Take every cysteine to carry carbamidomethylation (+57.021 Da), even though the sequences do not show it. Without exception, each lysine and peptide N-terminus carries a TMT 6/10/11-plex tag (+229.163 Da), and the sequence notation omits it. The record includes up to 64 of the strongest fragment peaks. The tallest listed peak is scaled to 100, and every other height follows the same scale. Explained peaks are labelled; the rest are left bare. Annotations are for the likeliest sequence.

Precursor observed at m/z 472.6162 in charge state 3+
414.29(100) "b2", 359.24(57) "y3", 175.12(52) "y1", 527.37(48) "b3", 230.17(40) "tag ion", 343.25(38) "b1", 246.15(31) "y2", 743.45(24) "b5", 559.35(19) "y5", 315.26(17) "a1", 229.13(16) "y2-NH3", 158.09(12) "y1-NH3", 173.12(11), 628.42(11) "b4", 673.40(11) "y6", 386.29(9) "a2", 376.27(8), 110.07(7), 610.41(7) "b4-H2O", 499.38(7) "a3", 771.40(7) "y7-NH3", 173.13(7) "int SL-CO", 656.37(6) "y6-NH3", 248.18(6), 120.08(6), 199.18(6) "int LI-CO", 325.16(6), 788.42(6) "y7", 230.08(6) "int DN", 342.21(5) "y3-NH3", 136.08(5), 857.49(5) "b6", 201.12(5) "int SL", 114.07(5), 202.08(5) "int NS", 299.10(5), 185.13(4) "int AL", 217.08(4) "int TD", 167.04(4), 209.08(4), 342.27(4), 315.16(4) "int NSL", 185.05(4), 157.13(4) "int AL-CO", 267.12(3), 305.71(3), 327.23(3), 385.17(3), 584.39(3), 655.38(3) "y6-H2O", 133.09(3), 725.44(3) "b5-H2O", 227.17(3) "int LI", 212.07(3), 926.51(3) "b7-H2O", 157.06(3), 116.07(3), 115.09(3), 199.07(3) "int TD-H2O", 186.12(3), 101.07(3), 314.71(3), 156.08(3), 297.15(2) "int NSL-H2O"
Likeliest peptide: IALTDNSLIAR, high, 99%
PTMs: only the fixed ones | Calculated monoisotopic mass: 1414.8347 Da | Mass error: -5.6 ppm | Matched intensity: 84% | Backbone bonds with an ion: 9 of 10 | Species: Mus musculus | Neutral mass: 1414.827 Da

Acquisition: Sample source (organism): Mus musculus. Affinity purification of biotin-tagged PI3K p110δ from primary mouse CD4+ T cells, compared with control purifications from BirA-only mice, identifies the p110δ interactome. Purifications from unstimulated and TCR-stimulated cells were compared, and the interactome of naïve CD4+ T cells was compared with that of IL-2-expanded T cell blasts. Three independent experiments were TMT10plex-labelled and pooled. The sample: material: CD4+ T cell blasts; extract: streptavidin affinity purification; mixed: p110δ-AviTag vs control pull-down, unstimulated vs TCR-stimulated. Digestion was done with trypsin. Peptides were fragmented with HCD and the spectra were recorded on Q Exactive Plus.